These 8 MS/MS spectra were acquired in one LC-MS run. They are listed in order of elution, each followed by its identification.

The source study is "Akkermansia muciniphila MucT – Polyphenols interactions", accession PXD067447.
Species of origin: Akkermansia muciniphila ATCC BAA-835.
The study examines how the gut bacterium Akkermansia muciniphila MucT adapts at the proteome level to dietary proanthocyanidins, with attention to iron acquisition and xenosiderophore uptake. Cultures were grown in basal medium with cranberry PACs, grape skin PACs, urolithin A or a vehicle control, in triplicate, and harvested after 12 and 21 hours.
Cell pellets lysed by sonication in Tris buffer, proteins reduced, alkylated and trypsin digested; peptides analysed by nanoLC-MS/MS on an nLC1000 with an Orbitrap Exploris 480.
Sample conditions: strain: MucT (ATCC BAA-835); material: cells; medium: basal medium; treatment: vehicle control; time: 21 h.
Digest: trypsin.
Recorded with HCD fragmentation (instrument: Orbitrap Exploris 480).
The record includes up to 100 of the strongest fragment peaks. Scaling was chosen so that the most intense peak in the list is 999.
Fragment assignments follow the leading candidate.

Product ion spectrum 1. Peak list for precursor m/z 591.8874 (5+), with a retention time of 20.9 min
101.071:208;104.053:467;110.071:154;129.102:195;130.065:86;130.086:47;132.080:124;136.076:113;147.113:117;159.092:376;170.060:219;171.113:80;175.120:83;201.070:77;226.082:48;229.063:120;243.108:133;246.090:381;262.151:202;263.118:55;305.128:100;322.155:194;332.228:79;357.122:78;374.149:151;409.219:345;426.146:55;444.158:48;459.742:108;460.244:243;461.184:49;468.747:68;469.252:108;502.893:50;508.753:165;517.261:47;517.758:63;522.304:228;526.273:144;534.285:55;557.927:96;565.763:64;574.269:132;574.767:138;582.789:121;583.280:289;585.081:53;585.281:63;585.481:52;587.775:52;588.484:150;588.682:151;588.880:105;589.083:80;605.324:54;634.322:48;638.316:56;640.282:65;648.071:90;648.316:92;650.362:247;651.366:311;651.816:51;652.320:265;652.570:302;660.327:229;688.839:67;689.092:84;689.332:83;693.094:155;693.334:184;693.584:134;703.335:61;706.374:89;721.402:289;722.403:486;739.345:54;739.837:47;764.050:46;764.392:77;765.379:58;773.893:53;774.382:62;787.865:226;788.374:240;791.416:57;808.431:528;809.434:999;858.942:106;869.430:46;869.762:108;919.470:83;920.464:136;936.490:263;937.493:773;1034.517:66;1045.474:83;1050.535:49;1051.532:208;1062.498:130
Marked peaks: 147.113 (y_1), 332.228 (y_3), 534.285 (y_5), 605.324 (y_6), 706.374 (y_7), 660.327 (y_12(2+)), 773.893 (y_14(2+)), 858.942 (y_16(2+)), 764.050 (y_21(3+)), 869.430 (y_25(3+)), 1045.474 (b_9), 129.102 (y_1-H2O), 130.086 (y_1-NH3), 517.261 (y_5-NH3), 651.816 (y_12-NH3(2+)), 765.379 (y_14-NH3(2+)), 322.155 (a_2), 588.484 (prec-NH3(5+)), 101.071 (imm(Q)), 104.053 (imm(M)), 110.071 (imm(H)), 136.076 (imm(Y)), 159.092 (imm(W)), 588.682 (prec-NH3(5+) 13C), 588.880 (prec-NH3(5+) 13C2), 589.083 (prec-NH3(5+) 13C3), 869.762 (y_25(3+) 13C)
Best match: WYGGMAHELGHGLNLPHNHQTASDGKK [probable]
PTMs: none; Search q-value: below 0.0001; Organism: Akkermansia muciniphila
Likely interfering peptide: MNQSAQLFSR [z=2] - 175.120 (y_1), 246.090 (b_2), 262.151 (y_2), 374.149 (b_3), 409.219 (y_3), 461.184 (b_4), 522.304 (y_4), 650.362 (y_5), 721.402 (y_6), 808.431 (y_7), 936.490 (y_8), 1050.535 (y_9)

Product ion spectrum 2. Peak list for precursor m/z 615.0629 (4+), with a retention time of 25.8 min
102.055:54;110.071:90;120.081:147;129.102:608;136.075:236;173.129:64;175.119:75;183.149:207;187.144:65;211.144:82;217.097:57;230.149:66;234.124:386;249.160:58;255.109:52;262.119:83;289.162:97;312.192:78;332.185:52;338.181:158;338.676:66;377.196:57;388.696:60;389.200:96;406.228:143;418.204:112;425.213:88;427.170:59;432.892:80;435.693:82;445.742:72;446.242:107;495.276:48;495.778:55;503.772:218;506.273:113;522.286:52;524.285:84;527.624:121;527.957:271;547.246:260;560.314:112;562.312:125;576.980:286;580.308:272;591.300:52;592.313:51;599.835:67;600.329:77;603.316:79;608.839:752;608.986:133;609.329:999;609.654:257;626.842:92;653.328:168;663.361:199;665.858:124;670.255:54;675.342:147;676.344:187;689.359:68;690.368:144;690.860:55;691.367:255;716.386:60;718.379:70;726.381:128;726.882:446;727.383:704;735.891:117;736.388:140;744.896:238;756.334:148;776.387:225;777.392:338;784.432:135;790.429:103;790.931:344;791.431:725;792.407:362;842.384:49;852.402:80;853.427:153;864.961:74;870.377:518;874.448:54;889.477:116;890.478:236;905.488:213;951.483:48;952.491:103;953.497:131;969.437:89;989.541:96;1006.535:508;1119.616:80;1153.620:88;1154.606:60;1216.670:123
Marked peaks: 175.119 (y_1), 377.196 (y_3), 562.312 (y_5), 663.361 (y_6), 332.185 (y_6(2+)), 792.407 (y_7), 905.488 (y_8), 1006.535 (y_9), 503.772 (y_9(2+)), 1119.616 (y_10), 560.314 (y_10(2+)), 1216.670 (y_11), 608.839 (y_11(2+)), 406.228 (y_11(3+)), 665.858 (y_12(2+)), 716.386 (y_13(2+)), 744.896 (y_14(2+)), 338.181 (b_3), 425.213 (b_4), 524.285 (b_5), 653.328 (b_6), 756.334 (b_7), 870.377 (b_8), 435.693 (b_8(2+)), 969.437 (b_9), 599.835 (y_11-H2O(2+)), 600.329 (y_11-NH3(2+)), 735.891 (y_14-H2O(2+)), 736.388 (y_14-NH3(2+)), 506.273 (b_5-H2O), 173.129 (a_2), 842.384 (a_8), 312.192 (int PIT), 102.055 (imm(E)), 110.071 (imm(H))
Best match: SIHSVECNVGTNPITIETGKMAR [secure]
PTMs: none; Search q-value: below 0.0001; Organism: Akkermansia muciniphila
Likely interfering peptide: NFKAEVYVLTKEEGGR [z=3] - 262.119 (b_2), 289.162 (y_3), 418.204 (y_4), 547.246 (y_5), 675.342 (y_6), 689.359 (b_6), 776.387 (y_7), 889.477 (y_8)

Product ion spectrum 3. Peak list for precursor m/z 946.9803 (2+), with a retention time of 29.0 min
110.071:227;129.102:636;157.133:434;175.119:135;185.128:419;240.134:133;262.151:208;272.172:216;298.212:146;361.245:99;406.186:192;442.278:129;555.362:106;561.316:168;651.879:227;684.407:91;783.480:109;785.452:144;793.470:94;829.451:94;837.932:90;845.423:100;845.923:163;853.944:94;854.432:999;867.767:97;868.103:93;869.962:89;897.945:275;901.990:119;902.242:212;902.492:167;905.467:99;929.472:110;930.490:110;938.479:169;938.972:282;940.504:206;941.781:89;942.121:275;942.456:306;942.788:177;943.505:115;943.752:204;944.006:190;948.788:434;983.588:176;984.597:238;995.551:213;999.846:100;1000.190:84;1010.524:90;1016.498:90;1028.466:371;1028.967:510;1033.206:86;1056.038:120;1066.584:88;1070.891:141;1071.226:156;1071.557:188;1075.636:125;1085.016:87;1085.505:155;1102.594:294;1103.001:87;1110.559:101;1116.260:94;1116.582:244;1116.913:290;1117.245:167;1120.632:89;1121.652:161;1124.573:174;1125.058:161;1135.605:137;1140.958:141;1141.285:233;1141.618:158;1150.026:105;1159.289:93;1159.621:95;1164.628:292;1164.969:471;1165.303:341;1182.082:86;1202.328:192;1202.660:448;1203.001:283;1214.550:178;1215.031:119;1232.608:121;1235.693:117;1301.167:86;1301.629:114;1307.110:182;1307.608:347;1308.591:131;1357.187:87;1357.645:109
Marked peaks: 175.119 (y_1), 272.172 (y_2), 442.278 (y_4), 555.362 (y_5), 684.407 (y_6), 783.480 (y_7), 983.588 (y_9), 845.423 (y_15-NH3(2+)), 110.071 (imm(H)), 845.923 (y_15-NH3(2+) 13C)
Best match: VSPMDENHSIVEIAVPR [probable]
PTMs: none; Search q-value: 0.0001; Organism: Akkermansia muciniphila

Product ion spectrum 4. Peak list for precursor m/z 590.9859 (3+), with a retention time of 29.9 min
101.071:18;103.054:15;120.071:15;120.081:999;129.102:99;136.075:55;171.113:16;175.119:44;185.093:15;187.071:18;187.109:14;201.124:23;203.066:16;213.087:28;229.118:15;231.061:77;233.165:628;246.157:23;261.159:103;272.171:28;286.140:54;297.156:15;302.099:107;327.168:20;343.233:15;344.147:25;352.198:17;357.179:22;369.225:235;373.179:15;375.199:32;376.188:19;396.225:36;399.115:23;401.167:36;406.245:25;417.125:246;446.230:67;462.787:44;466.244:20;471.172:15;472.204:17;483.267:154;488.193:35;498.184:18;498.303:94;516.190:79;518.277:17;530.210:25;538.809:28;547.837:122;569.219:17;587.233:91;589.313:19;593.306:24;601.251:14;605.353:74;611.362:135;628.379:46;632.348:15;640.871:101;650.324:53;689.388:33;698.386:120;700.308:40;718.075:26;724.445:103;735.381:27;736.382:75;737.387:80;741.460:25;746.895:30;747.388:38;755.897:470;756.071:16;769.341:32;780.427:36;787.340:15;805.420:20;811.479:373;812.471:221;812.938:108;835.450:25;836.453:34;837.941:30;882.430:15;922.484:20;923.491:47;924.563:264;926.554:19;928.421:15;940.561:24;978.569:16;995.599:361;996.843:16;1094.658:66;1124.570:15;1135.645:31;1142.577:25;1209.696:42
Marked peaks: 175.119 (y_1), 272.171 (y_2), 369.225 (y_3), 483.267 (y_4), 611.362 (y_5), 724.445 (y_6), 811.479 (y_7), 406.245 (y_7(2+)), 924.563 (y_8), 462.787 (y_8(2+)), 995.599 (y_9), 498.303 (y_9(2+)), 1094.658 (y_10), 547.837 (y_10(2+)), 1209.696 (y_11), 605.353 (y_11(2+)), 640.871 (y_12(2+)), 698.386 (y_13(2+)), 755.897 (y_14(2+)), 261.159 (b_2), 376.188 (b_3), 352.198 (y_3-NH3), 466.244 (y_4-NH3), 978.569 (y_9-NH3), 746.895 (y_14-H2O(2+)), 747.388 (y_14-NH3(2+)), 1142.577 (b_11-H2O), 233.165 (a_2), 171.113 (int VA), 201.124 (int LS), 203.066 (int DD-CO), 229.118 (int LD), 231.061 (int DD), 286.140 (int ADV), 302.099 (int DDA), 344.147 (int LDD), 357.179 (int ADVA), 401.167 (int DADV), 417.125 (int DDAD), 120.081 (imm(F))
Best match: FLDDADVALSLKNPPR [secure]
PTMs: none; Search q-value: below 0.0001; Organism: Akkermansia muciniphila
Likely interfering peptide: EGKVPLQTLRTPIDYGFAEAR [z=4] - 187.071 (b_2), 246.157 (y_2), 375.199 (y_3), 593.306 (y_5), 650.324 (y_6), 928.421 (y_8)

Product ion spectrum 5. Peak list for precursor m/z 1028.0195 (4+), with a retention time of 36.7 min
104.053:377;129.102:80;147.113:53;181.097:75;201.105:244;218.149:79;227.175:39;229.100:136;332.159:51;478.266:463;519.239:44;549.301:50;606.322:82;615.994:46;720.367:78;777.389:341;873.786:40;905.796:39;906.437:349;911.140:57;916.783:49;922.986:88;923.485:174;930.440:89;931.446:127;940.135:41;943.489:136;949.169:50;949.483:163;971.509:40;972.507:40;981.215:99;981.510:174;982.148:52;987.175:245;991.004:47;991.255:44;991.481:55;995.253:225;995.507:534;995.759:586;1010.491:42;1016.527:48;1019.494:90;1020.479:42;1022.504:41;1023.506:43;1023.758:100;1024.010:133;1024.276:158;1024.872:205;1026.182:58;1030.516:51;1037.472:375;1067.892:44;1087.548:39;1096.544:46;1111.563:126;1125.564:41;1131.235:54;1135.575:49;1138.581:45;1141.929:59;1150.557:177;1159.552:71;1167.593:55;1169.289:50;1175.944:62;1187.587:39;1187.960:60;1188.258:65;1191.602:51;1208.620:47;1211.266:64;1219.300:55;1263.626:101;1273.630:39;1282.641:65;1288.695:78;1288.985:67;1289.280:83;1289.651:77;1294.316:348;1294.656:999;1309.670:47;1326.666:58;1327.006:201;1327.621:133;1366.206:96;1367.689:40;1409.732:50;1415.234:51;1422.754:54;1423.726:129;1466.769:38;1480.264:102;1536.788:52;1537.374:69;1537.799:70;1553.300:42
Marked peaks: 147.113 (y_1), 218.149 (y_2), 478.266 (y_4), 549.301 (y_5), 606.322 (y_6), 720.367 (y_7), 777.389 (y_8), 906.437 (y_9), 1037.472 (y_10), 519.239 (y_10(2+)), 1150.557 (y_11), 1263.626 (y_12), 1138.581 (y_30(3+)), 1294.316 (y_34(3+)), 1326.666 (y_35(3+)), 995.253 (y_35(4+)), 229.100 (b_2), 971.509 (b_8), 1208.620 (b_20(2+)), 1423.726 (b_24(2+)), 949.483 (b_24(3+)), 1480.264 (b_25(2+)), 987.175 (b_25(3+)), 1536.788 (b_26(2+)), 1024.872 (b_26(3+)), 1111.563 (b_28(3+)), 1187.587 (b_31(3+)), 1211.266 (b_32(3+)), 129.102 (y_1-H2O), 1273.630 (b_21-NH3(2+)), 201.105 (a_2), 1023.506 (prec-H2O(4+)), 1023.758 (prec-NH3(4+)), 227.175 (int LL), 332.159 (int SFP), 104.053 (imm(M)), 972.507 (b_8 13C), 995.507 (y_35(4+) 13C), 995.759 (y_35(4+) 13C2), 1024.010 (prec-NH3(4+) 13C), 1294.656 (y_34(3+) 13C), 1327.006 (y_35(3+) 13C)
Best match: MPPEQLKFHEELMRRYGVSSFPSVLLMEGNGAPYAK [probable]
PTMs: none; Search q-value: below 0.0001; Organism: Akkermansia muciniphila

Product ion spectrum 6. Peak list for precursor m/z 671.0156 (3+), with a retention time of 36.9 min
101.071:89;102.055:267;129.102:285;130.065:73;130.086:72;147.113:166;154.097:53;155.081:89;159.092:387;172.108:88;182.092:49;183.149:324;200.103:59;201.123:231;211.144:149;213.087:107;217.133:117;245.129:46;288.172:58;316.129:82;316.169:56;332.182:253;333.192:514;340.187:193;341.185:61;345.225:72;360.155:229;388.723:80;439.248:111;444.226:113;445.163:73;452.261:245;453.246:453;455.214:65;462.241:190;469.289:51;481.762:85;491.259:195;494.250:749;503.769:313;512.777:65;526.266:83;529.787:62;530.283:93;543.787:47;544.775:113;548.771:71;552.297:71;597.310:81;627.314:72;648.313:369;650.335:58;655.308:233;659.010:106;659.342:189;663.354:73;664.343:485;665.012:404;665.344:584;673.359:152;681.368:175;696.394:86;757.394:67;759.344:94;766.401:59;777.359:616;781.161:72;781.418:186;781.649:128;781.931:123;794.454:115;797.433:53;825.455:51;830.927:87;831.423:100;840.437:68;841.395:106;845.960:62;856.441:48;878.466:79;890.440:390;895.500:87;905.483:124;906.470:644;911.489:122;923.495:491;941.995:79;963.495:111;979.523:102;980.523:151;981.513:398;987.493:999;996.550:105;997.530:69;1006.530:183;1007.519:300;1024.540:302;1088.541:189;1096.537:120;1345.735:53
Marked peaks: 147.113 (y_1), 333.192 (y_2), 648.313 (y_4), 777.359 (y_5), 890.440 (y_6), 987.493 (y_7), 494.250 (y_7(2+)), 1088.541 (y_8), 544.775 (y_8(2+)), 906.470 (y_14(2+)), 941.995 (y_15(2+)), 200.103 (b_2), 469.289 (b_4), 681.368 (b_6), 341.185 (b_6(2+)), 794.454 (b_7), 923.495 (b_8), 1024.540 (b_9), 512.777 (b_9(2+)), 129.102 (y_1-H2O), 130.086 (y_1-NH3), 316.169 (y_2-NH3), 444.226 (y_3-H2O), 759.344 (y_5-H2O), 182.092 (b_2-H2O), 452.261 (b_4-NH3), 663.354 (b_6-H2O), 664.343 (b_6-NH3), 332.182 (b_6-H2O(2+)), 388.723 (b_7-H2O(2+)), 905.483 (b_8-H2O), 453.246 (b_8-H2O(2+)), 1006.530 (b_9-H2O), 1007.519 (b_9-NH3), 503.769 (b_9-H2O(2+)), 552.297 (b_10-H2O(2+)), 673.359 (b_12-H2O(2+)), 766.401 (b_13-H2O(2+)), 830.927 (b_14-H2O(2+)), 101.071 (a_1), 172.108 (a_2), 895.500 (a_8), 996.550 (a_9), 665.012 (prec-H2O(3+)), 665.344 (prec-NH3(3+)), 183.149 (int PI-CO), 211.144 (int PI), 213.087 (int PD), 316.129 (int EW), 340.187 (int PIE), 455.214 (int PDLE), 526.266 (int PIEW), 655.308 (int PIEWE), 102.055 (imm(E)), 159.092 (imm(W)), 831.423 (b_14-H2O(2+) 13C)
Best match: QALRPDLETPIEWEWK [secure]
PTMs: none; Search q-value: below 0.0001; Organism: Akkermansia muciniphila

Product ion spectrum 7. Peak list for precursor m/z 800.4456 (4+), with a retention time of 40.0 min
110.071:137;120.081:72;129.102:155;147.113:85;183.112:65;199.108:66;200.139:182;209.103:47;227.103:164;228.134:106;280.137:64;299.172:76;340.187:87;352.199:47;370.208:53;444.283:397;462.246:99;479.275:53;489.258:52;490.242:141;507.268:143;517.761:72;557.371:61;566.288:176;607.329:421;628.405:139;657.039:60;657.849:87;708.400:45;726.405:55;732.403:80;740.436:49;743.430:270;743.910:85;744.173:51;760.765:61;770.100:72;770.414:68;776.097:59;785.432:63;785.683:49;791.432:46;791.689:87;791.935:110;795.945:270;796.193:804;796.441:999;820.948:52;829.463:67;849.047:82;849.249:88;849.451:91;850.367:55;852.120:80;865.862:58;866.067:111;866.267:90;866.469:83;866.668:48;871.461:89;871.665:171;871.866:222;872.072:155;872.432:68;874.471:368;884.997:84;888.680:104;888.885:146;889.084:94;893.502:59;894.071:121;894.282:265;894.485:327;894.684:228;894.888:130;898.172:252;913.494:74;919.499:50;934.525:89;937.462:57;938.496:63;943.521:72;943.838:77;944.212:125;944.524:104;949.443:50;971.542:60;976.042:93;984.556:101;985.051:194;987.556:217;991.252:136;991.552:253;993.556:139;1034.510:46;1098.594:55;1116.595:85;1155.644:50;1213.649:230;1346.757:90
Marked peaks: 147.113 (y_1), 444.283 (y_4), 557.371 (y_5), 628.405 (y_6), 743.430 (y_7), 874.471 (y_8), 987.556 (y_9), 1116.595 (y_10), 1213.649 (y_11), 607.329 (y_11(2+)), 657.849 (y_12(2+)), 1155.644 (y_21(2+)), 1346.757 (y_25(2+)), 898.172 (y_25(3+)), 228.134 (b_2), 299.172 (b_3), 370.208 (b_4), 507.268 (b_5), 829.463 (b_16(2+)), 893.502 (b_17(2+)), 993.556 (b_19(2+)), 129.102 (y_1-H2O), 726.405 (y_7-NH3), 1098.594 (y_10-H2O), 352.199 (b_4-H2O), 489.258 (b_5-H2O), 490.242 (b_5-NH3), 872.432 (b_9-NH3), 820.948 (b_16-NH3(2+)), 884.997 (b_17-NH3(2+)), 934.525 (b_18-NH3(2+)), 984.556 (b_19-H2O(2+)), 985.051 (b_19-NH3(2+)), 200.139 (a_2), 479.275 (a_5), 795.945 (prec-H2O(4+)), 796.193 (prec-NH3(4+)), 199.108 (int TP), 209.103 (int AH), 227.103 (int PE), 340.187 (int PEI), 110.071 (imm(H)), 796.441 (prec-NH3(4+) 13C)
Best match: QVAAHPDAVALIVRSEKVTPEIMDALPSLK [secure]
PTMs: none; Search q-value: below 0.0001; Organism: Akkermansia muciniphila

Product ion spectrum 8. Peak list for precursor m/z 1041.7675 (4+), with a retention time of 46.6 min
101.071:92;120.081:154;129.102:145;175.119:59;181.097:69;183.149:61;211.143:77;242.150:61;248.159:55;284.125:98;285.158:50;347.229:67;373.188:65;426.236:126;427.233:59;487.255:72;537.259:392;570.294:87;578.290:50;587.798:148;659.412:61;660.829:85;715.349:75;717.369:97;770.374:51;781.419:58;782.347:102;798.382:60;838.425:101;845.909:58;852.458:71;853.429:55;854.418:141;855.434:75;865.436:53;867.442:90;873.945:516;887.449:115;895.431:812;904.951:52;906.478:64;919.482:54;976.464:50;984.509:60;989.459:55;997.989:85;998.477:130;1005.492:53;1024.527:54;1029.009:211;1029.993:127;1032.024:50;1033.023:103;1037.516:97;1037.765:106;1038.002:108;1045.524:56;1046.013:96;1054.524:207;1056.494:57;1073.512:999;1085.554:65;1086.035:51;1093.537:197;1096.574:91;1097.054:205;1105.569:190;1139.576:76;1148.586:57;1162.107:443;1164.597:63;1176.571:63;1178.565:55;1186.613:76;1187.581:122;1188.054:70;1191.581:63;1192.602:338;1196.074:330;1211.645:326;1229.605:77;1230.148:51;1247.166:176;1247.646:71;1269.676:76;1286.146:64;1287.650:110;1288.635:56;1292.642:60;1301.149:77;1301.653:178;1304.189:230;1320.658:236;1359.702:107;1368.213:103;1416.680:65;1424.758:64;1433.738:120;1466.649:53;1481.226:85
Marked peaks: 175.119 (y_1), 578.290 (y_5), 715.349 (y_6), 976.464 (y_8), 1073.512 (y_9), 537.259 (y_9(2+)), 1186.613 (y_10), 1287.650 (y_11), 1416.680 (y_12), 887.449 (y_15(2+)), 1029.009 (y_18(2+)), 1085.554 (y_19(2+)), 1466.649 (b_13), 854.418 (b_15(2+)), 904.951 (b_16(2+)), 997.989 (b_18(2+)), 1054.524 (b_19(2+)), 1196.074 (b_22(2+)), 1301.149 (b_24(2+)), 1301.653 (b_35(3+)), 1056.494 (y_9-NH3), 845.909 (b_15-NH3(2+)), 989.459 (b_18-NH3(2+)), 1045.524 (b_19-H2O(2+)), 1046.013 (b_19-NH3(2+)), 1187.581 (b_22-NH3(2+)), 1292.642 (b_24-NH3(2+)), 1481.226 (b_27-NH3(2+)), 101.071 (a_1), 1037.516 (prec-NH3(4+)), 284.125 (int PGE), 426.236 (int TIPN), 487.255 (int EPLF), 120.081 (imm(F)), 1037.765 (prec-NH3(4+) 13C)
Best match: QCQEAARAFGEFQKLTADLPGEPLFETIPNFHNTTSR [probable]
PTMs: none; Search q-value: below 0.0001; Organism: Akkermansia muciniphila